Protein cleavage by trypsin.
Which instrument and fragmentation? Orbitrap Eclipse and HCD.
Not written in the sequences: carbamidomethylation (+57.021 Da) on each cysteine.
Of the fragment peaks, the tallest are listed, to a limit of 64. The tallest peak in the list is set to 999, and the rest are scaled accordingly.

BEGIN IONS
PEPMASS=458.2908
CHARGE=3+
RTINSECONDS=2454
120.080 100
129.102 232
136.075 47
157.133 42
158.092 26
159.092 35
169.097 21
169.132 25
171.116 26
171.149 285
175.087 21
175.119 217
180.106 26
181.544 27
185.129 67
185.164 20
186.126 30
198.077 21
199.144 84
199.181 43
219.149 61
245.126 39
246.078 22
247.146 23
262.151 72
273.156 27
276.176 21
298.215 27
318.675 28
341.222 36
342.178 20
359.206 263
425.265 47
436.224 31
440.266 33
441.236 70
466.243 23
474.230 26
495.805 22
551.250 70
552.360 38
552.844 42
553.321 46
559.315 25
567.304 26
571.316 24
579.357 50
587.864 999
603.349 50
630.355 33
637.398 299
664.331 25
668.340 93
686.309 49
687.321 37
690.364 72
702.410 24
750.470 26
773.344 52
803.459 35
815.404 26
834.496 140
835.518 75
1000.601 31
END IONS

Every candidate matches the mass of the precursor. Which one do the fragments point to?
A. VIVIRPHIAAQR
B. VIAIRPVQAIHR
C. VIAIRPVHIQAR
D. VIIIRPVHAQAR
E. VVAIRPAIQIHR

Selected: E, VVAIRPAIQIHR. Count the b and y ions that match: 2 for A, 3 for B, 2 for C, 3 for D and 8 for E.

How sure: 99%
Explained peaks: AI-28 internal (157.133), y1-17 (158.092), PA internal (169.097), a2 (171.149), y1 (175.119), AI internal (185.129), b2 (199.144), y3 (425.265), y8^2+ (495.805), y4 (553.321), y10-17^2+ (579.357), y10^2+ (587.864), y11^2+ (637.398), y7 (834.496)
Likely co-fragmented peptide: SGKYDLDFKSPDDPSR/4 at m/z 457.47, with y2 (262.151), b3 (273.156), y3 (359.206), y4 (474.230), b5 (551.250), b6 (664.331), y6 (686.309), y7 (773.344)